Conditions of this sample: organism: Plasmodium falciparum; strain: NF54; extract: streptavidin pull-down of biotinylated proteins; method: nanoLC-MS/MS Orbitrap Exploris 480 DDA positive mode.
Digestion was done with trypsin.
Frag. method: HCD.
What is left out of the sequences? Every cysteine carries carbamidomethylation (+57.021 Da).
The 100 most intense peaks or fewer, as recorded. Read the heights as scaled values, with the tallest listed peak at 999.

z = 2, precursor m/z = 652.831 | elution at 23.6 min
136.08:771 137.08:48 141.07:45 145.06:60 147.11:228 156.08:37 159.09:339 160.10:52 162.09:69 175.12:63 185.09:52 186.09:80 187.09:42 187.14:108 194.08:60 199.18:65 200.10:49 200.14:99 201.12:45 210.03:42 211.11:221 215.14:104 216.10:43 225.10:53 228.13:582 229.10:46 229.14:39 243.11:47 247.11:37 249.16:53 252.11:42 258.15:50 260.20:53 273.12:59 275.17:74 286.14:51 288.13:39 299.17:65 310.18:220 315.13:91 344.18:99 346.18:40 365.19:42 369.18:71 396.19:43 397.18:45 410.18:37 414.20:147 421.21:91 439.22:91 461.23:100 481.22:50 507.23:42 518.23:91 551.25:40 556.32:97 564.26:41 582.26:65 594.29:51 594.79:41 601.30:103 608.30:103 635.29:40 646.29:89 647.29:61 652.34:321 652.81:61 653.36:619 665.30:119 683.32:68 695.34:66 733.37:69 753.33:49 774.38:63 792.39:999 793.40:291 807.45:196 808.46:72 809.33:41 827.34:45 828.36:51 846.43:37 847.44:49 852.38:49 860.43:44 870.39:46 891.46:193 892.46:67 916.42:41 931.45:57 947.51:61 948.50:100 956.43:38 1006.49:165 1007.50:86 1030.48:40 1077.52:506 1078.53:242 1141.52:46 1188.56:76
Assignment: VQADVPSFGEQK
Posterior probability: 0.99
Mods: none
Elemental formula: C57H89N15O20
Cleavages seen: 9 of 11
Order taken from the database: V1-Q2, G9-E10
Annotation: 147.11 = y1 | 185.09 = internal-PS | 200.10 = internal-QA | 200.14 = a2 | 211.11 = b2-NH3 | 228.13 = b2 | 229.14 = b2 iso1 | 258.15 = y2-NH3 | 275.17 = y2 | 286.14 = internal-ADV | 299.17 = b3 | 315.13 = internal-QAD | 396.19 = b4-H2O | 414.20 = b4 | 461.23 = y4 | 518.23 = internal-PSFGE | 594.29 = y11-H2O++ | 594.79 = y11-H2O++ iso1 | 608.30 = y5 | 695.34 = y6 | 774.38 = y7-H2O | 792.39 = y7 | 793.40 = y7 iso1 | 891.46 = y8 | 892.46 = y8 iso1 | 1006.49 = y9 | 1007.50 = y9 iso1 | 1077.52 = y10 | 1078.53 = y10 iso1 | 1141.52 = b11-NH3 | 1188.56 = y11-NH3